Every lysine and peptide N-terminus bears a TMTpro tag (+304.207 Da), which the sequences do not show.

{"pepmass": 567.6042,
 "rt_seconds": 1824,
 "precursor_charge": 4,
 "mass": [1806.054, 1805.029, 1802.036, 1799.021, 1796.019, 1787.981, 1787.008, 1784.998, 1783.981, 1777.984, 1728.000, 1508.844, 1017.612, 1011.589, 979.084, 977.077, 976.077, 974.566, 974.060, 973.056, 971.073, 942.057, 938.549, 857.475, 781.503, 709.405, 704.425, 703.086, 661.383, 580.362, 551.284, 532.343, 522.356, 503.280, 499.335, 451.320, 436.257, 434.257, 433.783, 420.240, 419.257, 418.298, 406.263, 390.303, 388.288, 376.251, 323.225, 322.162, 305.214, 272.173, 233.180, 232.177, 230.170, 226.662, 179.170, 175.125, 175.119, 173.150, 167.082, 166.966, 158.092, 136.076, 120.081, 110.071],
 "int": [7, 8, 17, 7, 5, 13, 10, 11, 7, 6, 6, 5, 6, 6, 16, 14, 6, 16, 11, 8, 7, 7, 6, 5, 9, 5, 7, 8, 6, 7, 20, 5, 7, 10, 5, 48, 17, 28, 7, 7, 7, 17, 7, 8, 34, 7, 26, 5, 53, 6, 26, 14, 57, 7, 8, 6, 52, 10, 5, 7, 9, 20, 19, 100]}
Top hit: MDKISSGGKK
How sure: 0.90
Theoretical neutral mass: 2266.3825 Da; Bond coverage: 4 of 9; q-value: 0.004; Source protein: THO complex subunit 2 (THOC2, Q8NI27); Order taken from the database: K3-S6, G7-K9
Assigned peaks:
451.320 → y1
499.335 → y4 2+
436.257 → b1
551.284 → b2
305.214 → cleaved tag

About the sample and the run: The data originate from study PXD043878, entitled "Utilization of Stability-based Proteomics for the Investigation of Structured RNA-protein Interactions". Organism(s): Homo sapiens. Recorded for this sample: strain: LNCaP; material: nuclear lysate. Proteins were cut into peptides with trypsin. MS2 spectra: HCD, acquired on Orbitrap Exploris 480.